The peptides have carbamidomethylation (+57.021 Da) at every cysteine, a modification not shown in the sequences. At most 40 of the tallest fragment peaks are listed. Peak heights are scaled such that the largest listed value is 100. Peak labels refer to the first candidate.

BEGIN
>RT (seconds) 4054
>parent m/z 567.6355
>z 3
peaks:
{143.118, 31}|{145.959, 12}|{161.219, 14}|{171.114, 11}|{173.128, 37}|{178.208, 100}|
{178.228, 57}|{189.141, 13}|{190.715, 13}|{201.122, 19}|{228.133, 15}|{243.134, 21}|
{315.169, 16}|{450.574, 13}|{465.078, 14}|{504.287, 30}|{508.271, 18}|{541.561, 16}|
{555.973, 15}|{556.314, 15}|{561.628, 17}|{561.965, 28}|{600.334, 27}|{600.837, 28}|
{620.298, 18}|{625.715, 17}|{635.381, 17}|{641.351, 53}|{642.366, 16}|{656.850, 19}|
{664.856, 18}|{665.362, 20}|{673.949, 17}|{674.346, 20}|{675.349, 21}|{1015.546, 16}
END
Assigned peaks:
y3 504.287
y7++ 508.271
y8-NH3++ 556.314
prec-H2O+++ 561.628
prec-NH3+++ 561.965
y9++ 600.334
y9++ iso1 600.837
y4 641.351
y10++ 664.856
y10++ iso1 665.362
y7 1015.546
Proposed peptide: QMLEALNFLHSK[GG]R
Certainty: 90%
Modifications: a diglycine remnant of ubiquitin on K12; Monoisotopic mass: 1699.8828 Da; Precursor mass error: +1.1 ppm; Matched intensity: 32%; Bonds covered: 5 of 12; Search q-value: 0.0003; Source protein: Serine/threonine-protein kinase 10 (STK10, O94804); Position in protein: 140-152; Stretches of unproven order: Q1-L3, A5-L6, N7-L9, S11-R13

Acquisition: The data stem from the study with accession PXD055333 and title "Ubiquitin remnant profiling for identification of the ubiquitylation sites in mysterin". The sample material stems from Homo sapiens. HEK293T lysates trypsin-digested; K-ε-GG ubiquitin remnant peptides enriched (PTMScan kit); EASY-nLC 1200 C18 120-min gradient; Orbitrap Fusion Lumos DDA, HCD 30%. Experimental condition: strain: HEK293T; material: cells; genotype: mysterin RING finger mutant (H4014N) overexpression; extract: K-ε-GG ubiquitin remnant peptide enrichment. Enzyme used for proteolysis: trypsin. Data were collected with HCD fragmentation on Orbitrap Fusion Lumos.